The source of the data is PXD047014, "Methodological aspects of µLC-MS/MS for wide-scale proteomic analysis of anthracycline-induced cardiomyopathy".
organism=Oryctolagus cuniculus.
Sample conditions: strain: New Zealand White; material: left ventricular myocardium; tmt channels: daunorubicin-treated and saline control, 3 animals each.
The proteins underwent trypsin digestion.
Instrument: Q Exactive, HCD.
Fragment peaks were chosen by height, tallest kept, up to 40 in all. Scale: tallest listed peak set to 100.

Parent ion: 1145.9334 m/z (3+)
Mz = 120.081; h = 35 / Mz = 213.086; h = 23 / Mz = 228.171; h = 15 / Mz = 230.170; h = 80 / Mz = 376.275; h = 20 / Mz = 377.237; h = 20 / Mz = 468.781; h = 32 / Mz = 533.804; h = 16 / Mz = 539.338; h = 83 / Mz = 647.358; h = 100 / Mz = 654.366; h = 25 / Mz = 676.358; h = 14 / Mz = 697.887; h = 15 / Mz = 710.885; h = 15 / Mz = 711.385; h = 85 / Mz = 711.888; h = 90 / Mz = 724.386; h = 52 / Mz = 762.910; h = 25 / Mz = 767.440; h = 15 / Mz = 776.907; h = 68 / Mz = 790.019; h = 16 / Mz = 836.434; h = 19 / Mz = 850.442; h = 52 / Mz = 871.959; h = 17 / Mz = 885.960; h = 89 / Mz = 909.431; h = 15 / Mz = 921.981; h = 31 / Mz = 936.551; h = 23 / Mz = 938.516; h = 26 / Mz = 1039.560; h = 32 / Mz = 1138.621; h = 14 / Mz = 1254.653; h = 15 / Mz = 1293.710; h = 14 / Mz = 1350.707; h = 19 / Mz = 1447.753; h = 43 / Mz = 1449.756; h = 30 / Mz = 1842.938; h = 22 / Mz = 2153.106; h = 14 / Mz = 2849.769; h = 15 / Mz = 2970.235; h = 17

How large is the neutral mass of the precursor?
Multiplying (m/z − 1.00728) by 3 gives a neutral mass of 3434.778 Da.

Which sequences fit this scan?
[TMT6plex]-FSK[TMT6plex]DEIDQMFAAFPPDVTGNLDYK[TMT6plex] (confidence 99%)

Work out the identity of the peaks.
y_1 +K[TMT6plex] (376.275), y_2 +Y (539.338), y_3 +D (654.366), y_4 +L (767.440), y_6 +GN (938.516), y_7 +T (1039.560), y_8 +V (1138.621), y_10 +PD (1350.707), y_11 +P (1447.753), y_11^2+ (724.386), b_1 +[TMT6plex]-F (377.237), b_4 +SK[TMT6plex]D (936.551), b_4^2+ (468.781), b_7 +EID (1293.710), b_7^2+ (647.358), b_8^2+ +Q (711.385), b_9^2+ +M (776.907), b_10^2+ +F (850.442), b_11^2+ +A (885.960), internal PD (213.086), immonium F (120.081), intact tag (230.170), b_8^2+ isotope (711.888)

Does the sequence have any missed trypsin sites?
Count: 1. Location: after K3.

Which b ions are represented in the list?
b1, b4, b7, b8, b9, b10 and b11.

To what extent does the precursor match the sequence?
m/z (calc) = 1145.9298; error = +3.1 ppm.

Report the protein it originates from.
Myosin regulatory light chain 2, ventricular/cardiac muscle isoform (MYL2, Q7M2V4), residues 130 to 153.